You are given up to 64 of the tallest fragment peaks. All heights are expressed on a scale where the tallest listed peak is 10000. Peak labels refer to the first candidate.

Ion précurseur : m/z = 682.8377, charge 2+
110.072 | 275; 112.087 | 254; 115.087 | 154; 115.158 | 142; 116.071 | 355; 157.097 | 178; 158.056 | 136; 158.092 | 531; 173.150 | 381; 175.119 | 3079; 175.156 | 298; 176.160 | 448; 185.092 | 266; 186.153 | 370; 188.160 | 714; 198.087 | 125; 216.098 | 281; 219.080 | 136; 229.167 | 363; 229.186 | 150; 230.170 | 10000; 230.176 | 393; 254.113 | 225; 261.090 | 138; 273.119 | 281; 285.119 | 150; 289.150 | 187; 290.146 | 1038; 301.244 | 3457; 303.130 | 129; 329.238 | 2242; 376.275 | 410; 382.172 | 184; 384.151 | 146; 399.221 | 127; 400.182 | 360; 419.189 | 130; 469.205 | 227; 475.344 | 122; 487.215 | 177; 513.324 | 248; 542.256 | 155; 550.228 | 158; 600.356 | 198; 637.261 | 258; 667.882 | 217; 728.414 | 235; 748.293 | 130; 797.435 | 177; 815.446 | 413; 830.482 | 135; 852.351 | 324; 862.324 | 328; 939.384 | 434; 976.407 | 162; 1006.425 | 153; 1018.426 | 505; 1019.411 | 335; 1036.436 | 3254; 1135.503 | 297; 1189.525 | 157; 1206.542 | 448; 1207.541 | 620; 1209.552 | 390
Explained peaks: 175.12 -> y1+, 290.15 -> y2+, 419.19 -> y3+, 550.23 -> y4+, 637.26 -> y5+, 852.35 -> y7+, 939.38 -> y8+, 1036.44 -> y9+, 329.24 -> b1+, 513.32 -> b3+, 600.36 -> b4+, 728.41 -> b5+, 815.45 -> b6+, 158.09 -> y1-NH3+, 273.12 -> y2-NH3+, 748.29 -> y6-NH3+, 1018.43 -> y9-H2O+, 1019.41 -> y9-NH3+, 797.44 -> b6-H2O+, 301.24 -> a1+, 157.10 -> PS-CO internal, 185.09 -> PS internal, 198.09 -> SQ-H2O internal, 216.10 -> SQ internal, 219.08 -> SM internal, 261.09 -> ME internal, 285.12 -> SSQ-H2O internal, 303.13 -> SSQ internal, 400.18 -> PSSQ internal, 487.22 -> PSSQS internal, 112.09 -> imm(R-NH3), 230.17 -> whole tag
Ranked matches:
- [+229.1629]-VPSSQSMEDR: confident
Mods: a TMT 6/10/11-plex tag on the N-terminus
Calculated mass: 1363.6605 Da
Intensity explained: 77%
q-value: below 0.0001
From protein: Tight junction protein ZO-3 (TJP3, O95049)
Residues: 366-375
Protein's organism: Homo sapiens

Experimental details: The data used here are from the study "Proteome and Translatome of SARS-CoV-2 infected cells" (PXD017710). The material is from Homo sapiens. The sample: run type: fraction series; material: cells; fraction: 2. Digest: trypsin. The peptide ions were fragmented by HCD; the mass spectrometer was Q Exactive HF.